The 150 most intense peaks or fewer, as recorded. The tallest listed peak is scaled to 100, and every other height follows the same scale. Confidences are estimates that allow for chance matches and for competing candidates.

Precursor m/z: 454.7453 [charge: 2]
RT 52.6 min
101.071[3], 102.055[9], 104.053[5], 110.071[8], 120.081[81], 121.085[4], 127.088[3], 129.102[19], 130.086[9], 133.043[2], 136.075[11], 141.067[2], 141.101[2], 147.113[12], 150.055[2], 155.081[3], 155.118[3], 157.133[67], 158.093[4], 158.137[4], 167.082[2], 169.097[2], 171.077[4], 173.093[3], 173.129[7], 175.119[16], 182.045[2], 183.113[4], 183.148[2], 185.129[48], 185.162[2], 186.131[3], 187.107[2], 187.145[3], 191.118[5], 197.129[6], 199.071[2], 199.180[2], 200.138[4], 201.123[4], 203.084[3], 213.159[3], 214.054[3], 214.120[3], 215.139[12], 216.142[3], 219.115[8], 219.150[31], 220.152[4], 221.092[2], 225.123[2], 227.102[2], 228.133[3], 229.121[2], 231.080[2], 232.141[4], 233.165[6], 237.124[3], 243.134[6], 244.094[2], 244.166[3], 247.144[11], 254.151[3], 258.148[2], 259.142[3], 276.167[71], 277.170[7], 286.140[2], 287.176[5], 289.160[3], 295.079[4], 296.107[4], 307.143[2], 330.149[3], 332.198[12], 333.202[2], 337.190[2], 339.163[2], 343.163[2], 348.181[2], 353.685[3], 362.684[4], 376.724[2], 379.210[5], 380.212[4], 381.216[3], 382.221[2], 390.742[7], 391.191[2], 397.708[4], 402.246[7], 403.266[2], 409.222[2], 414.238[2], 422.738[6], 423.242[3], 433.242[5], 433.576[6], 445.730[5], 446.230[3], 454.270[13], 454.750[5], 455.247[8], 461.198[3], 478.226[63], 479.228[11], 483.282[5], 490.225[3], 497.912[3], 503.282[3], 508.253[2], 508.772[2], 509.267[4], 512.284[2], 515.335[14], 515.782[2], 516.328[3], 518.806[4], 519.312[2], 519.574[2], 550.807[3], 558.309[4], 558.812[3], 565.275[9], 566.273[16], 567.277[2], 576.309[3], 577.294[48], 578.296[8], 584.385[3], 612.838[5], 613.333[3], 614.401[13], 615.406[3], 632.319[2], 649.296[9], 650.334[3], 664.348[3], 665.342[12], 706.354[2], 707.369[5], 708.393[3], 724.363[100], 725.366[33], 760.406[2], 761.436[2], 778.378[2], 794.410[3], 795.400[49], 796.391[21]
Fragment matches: 175.119 y1, 276.167 y2, 391.191 y3, 478.226 y4, 577.294 y5, 724.363 y6, 362.684 y6^2+, 795.400 y7, 185.129 b2, 332.198 b3, 158.093 y1-NH3, 259.142 y2-NH3, 461.198 y4-NH3, 706.354 y6-H2O, 778.378 y7-NH3, 157.133 a2, 169.097 int(VS-H2O), 187.107 int(VS), 191.118 int(AF-CO), 219.115 int(AF), 219.150 int(FV-CO), 247.144 int(FV), 120.081 immonium F, 121.085 immonium F iso1, 158.137 a2 iso1, 186.131 b2 iso1, 220.152 int(FV-CO) iso1, 277.170 y2 iso1, 333.202 b3 iso1, 479.228 y4 iso1, 578.296 y5 iso1, 725.366 y6 iso1
Shortlist:
1) LAFVSDTR 99%
Calculated mass: 907.4763 Da; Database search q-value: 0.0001; Neutral mass: 907.476 Da; Order taken from the database: none

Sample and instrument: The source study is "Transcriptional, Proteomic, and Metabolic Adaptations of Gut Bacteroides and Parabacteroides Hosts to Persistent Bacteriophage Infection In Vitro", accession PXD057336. Proteins were proteolysed with trypsin. The mass spectrometer used was Orbitrap Exploris 480, with HCD as the fragmentation method.